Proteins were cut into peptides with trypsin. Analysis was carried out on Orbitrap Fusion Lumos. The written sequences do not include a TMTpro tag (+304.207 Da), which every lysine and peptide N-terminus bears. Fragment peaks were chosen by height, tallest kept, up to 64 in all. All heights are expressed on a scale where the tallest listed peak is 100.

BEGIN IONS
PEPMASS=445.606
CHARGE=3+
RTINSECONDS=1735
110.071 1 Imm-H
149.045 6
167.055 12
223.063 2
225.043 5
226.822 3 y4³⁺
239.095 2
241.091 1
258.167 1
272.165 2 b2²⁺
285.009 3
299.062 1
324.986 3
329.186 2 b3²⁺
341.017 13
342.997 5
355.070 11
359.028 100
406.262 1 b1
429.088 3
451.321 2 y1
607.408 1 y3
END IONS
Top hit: THNAGVK (90%)
PTMs: only the fixed ones | Chemical formula: C46[13C]14H101N13[15N]4O16 | Calculated monoisotopic mass: 1333.7963 Da | Bond coverage: 5 of 6 | Observed mass: 1333.796 Da